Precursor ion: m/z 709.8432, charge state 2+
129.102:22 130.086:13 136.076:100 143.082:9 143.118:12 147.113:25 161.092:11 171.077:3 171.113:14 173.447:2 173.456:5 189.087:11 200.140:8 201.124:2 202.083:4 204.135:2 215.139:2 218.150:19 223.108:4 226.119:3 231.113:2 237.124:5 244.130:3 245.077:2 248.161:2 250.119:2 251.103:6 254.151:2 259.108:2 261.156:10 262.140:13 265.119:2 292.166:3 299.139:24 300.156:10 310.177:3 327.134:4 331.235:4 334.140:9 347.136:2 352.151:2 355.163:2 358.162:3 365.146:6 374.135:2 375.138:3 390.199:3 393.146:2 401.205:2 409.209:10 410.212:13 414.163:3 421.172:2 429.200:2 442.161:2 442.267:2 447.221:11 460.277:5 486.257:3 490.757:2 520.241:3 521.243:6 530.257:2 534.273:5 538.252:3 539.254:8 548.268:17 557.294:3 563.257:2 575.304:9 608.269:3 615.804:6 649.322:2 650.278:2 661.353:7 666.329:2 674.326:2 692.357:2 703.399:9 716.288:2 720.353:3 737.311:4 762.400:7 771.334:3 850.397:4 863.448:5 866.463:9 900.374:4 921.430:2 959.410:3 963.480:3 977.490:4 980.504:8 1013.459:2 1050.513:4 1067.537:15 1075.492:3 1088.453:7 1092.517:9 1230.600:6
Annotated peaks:
147.113 y1 +K
218.150 y2 +A
331.235 y3 +I
460.277 y4 +E
575.304 y5 +D
703.399 y6 +K
866.463 y7 +Y
980.504 y8 +N
490.757 y8 2+
1067.537 y9 +S
534.273 y9 2+
1230.600 y10 +Y
615.804 y10 2+
666.329 y11 2+ +T
189.087 b2 +ST
352.151 b3 +Y
716.288 b6 +SNY
959.410 b8 +KD
1088.453 b9 +E
129.102 y1-H2O
130.086 y1-NH3
200.140 y2-H2O
201.124 y2-NH3
442.267 y4-H2O
557.294 y5-H2O
963.480 y8-NH3
1050.513 y9-NH3
171.077 b2-H2O
334.140 b3-H2O
421.172 b4-H2O
161.092 a2
202.083 internal-SN
223.108 internal-YS-CO
237.124 internal-TY-CO
244.130 internal-KD
245.077 internal-DE
251.103 internal-YS
265.119 internal-TY
292.166 internal-YK
347.136 internal-YSN-H2O
358.162 internal-DEI
365.146 internal-YSN
429.200 internal-DEIA
486.257 internal-KDEI
136.076 imm. Y
Top hit: STYSNYKDEIAK
P(correct): 99%
Modifications: none
Chemical formula: C62H95N15O23
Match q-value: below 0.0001
Source protein: ATP--cob(I)alamin adenosyltransferase (HMPREF0397_1337, D5RDQ2)
Organism: Fusobacterium nucleatum
Measured neutral mass: 1417.672 Da
Order taken from the database: none
Another precursor seems to contribute: YYDNTTITGEGGK/2 at m/z 709.83, with y2 204.135, y3 261.156, b2 327.134, y4 390.199, b3 442.161, y5 447.221, y6 548.268, y7 661.353, y8 762.400, y9 863.448, y10 977.490, y11 1092.517

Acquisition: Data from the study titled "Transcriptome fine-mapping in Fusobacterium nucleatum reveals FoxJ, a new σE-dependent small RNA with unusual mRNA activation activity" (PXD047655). The sample material stems from Fusobacterium nucleatum subsp. nucleatum ATCC 23726. The sample: strain: ATCC 23726; material: cells; genome: NZ_CP028109.1. For digestion, trypsin was used. MS2 spectra: HCD, acquired on Orbitrap Fusion.